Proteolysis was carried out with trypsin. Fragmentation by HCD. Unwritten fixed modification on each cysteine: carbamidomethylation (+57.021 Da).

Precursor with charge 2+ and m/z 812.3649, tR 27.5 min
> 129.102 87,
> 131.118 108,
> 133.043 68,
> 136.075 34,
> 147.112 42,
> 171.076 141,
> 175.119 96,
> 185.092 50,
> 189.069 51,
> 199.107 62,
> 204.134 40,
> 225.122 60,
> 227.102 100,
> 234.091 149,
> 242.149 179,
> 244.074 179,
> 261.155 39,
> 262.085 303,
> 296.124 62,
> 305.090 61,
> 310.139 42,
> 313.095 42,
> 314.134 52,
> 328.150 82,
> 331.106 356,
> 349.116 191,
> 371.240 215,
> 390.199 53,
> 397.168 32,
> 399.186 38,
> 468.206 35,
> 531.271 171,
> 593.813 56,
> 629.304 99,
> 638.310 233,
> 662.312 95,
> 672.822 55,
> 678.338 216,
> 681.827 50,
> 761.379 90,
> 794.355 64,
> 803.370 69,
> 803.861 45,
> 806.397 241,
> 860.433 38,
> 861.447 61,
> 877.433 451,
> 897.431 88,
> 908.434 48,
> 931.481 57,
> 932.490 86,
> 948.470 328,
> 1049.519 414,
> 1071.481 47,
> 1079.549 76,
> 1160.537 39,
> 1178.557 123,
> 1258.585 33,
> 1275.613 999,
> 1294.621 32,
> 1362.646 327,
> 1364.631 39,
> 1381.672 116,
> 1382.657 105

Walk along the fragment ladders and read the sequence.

Precursor: m/z 812.3649; charge: 2+; neutral mass: 1622.715 Da.

y-ion ladder, read starting at the C-terminus, from H2O plus a proton (19.018):
y1 175.119: +156.101 = R
y3 371.240: +196.121 = possibly P + V
y4 531.271: +160.031 = C(+57.02)
y5 678.338: +147.067 = F
y6 806.397: +128.059 = Q
y7 877.433: +71.036 = A
y8 948.470: +71.037 = A
y9 1049.519: +101.049 = T
y10 1178.557: +129.038 = E
y11 1275.613: +97.056 = P
y12 1362.646: +87.033 = S
The gap from the last y ion to the whole peptide (MH+) is 261.08, which corresponds to possibly C(+57.02) + T, or M(+15.99) + N

Reading the b ions from the N-terminus, with a proton (1.007) as the start:
b2 262.085: +261.078 = possibly C(+57.02) + T, or M(+15.99) + N
b3 349.116: +87.031 = S

From these steps alone: <261.078>SPETAAQFC<196.121>R.

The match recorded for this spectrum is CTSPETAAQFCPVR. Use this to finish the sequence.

The gap of 261.078 is C(+57.02)T, calculated 261.078.
The gap of 196.121 is PV, calculated 196.121.
Whole peptide: calculated 1622.718 Da, measured 1622.715.

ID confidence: 99%
Interpreted peaks:
a1: 133.043
y1: 175.119
int(SP): 185.092
int(PE-CO): 199.107
int(PE): 227.102
a2: 234.091
b2-H2O: 244.074
b2: 262.085
int(SPE-H2O): 296.124
int(PET-H2O): 310.139
int(SPE): 314.134
int(PET): 328.150
b3-H2O: 331.106
b3: 349.116
y3: 371.240
int(PETA): 399.186
y4: 531.271
y11-H2O++: 629.304
y11++: 638.310
y12-H2O++: 672.822
y5: 678.338
y12++: 681.827
y6: 806.397
y7: 877.433
y8: 948.470
y9: 1049.519
y10: 1178.557
y11-NH3: 1258.585
y11: 1275.613
y12: 1362.646